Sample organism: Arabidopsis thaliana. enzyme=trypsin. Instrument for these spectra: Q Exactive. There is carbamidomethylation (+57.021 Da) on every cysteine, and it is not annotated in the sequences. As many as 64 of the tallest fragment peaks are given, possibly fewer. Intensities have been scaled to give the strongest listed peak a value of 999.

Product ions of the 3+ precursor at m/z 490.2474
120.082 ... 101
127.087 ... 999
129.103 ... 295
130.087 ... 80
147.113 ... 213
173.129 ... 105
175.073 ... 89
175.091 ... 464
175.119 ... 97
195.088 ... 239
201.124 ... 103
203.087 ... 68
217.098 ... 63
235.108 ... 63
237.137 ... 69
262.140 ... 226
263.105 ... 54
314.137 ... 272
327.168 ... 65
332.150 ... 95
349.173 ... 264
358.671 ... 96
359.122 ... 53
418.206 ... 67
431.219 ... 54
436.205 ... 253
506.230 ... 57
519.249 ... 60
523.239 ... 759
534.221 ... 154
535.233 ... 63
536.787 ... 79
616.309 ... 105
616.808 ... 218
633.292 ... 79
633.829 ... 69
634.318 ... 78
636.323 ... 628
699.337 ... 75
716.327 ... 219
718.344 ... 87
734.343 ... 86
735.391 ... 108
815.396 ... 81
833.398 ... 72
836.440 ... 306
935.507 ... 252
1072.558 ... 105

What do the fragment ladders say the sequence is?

A neutral mass of 1467.720 Da follows from the precursor at m/z 490.2474 with charge 3+.

y ladder, starting at 19.018 for water plus a proton, read from the C-terminus:
y1 147.113: +128.095 = K
y2 262.140: +115.027 = D
y3 349.173: +87.033 = S
y4 436.205: +87.032 = S
y5 523.239: +87.034 = S
y6 636.323: +113.084 = L/I
y7 735.391: +99.068 = V
y8 836.440: +101.049 = T
y9 935.507: +99.067 = V
y10 1072.558: +137.051 = H
Spacing between the final y ion and MH+: 396.17 = residues left unassigned

Reading from the N-terminal end, the b series starts at a proton (1.007):
b2 203.087: +202.080 = a gap, perhaps A + M, or T + T
b ion 534.221: +331.134 = residues left unassigned
b ion 633.292: +99.071 = V
b ion 734.343: +101.051 = T

b 203.087 plus y 1072.558 differs from the neutral mass plus two protons by 194.09 = a gap, perhaps G + H, or P + P

These singly charged ions give only part of the sequence: [202.080][194.09]HVTVLSSSDK. L stands for leucine or isoleucine, which have the same mass.

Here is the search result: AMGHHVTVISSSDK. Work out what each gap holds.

- AM: calculated 202.078, observed 202.080
- GH: calculated 194.080, observed 194.09
Whole peptide: calculated 1467.714 Da, measured 1467.720.

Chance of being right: 0.99
Annotated peaks:
* 523.239 = y5
* 636.323 = y6
* 175.091 = y3^2+
* 836.440 = y8
* 129.103 = y1-H2O
* 349.173 = y3
* 436.205 = y4
* 935.507 = y9
* 195.088 = int GH
* 262.140 = y2
* 716.327 = b7-H2O
* 147.113 = y1
* 534.221 = b5
* 735.391 = y7
* 173.129 = int VT-CO
* 1072.558 = y10
* 201.124 = int VT
* 358.671 = b7-H2O^2+
* 332.150 = y3-NH3
* 175.073 = int SS
* 734.343 = b7
* 815.396 = b8-H2O
* 130.087 = y1-NH3
* 633.292 = b6
* 536.787 = y10^2+
* 237.137 = int HV
* 633.829 = y12^2+
* 203.087 = b2
* 506.230 = a5
* 431.219 = int GHHV